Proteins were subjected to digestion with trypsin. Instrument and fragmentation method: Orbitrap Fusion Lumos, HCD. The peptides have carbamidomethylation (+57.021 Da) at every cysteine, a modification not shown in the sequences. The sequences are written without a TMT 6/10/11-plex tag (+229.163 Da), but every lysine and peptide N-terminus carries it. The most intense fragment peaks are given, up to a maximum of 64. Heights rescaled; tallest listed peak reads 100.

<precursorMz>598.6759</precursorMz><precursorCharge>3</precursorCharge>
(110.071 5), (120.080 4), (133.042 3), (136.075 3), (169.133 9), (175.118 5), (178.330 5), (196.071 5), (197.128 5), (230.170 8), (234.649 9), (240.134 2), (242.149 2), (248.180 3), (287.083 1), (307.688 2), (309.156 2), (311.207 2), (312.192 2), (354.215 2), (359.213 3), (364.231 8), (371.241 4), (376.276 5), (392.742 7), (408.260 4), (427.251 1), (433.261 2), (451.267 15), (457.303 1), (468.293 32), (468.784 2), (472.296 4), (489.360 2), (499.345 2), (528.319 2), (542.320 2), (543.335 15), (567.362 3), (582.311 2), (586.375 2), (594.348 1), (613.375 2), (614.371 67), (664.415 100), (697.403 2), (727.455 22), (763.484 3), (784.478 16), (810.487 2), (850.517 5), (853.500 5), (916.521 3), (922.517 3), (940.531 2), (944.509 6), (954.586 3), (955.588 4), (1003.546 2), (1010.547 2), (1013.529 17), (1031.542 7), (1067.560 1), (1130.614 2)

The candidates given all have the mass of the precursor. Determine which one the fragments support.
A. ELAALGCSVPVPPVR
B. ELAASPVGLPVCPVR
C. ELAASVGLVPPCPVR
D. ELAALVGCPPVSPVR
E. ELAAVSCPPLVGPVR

Choice A (ELAALGCSVPVPPVR).

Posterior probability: 99%
Annotated peaks:
- Imm-C(cam), 133.042
- int VP-CO, 169.133
- y1, 175.118
- int VP, 197.128
- cleaved tag, 230.170
- y4 2+, 234.649
- int ALG, 242.149
- y3-NH3, 354.215
- b1, 359.213
- y3, 371.241
- y4-NH3, 451.267
- y4, 468.293
- b2, 472.296
- b3, 543.335
- y5, 567.362
- y11-NH3 2+, 582.311
- a4, 586.375
- b4, 614.371
- y6, 664.415
- b5, 727.455
- y7, 763.484
- b6, 784.478
- y8, 850.517
- b7, 944.509
- a8, 1003.546
- y9, 1010.547
- b8-H2O, 1013.529
- b8, 1031.542
- y10, 1067.560
- b9, 1130.614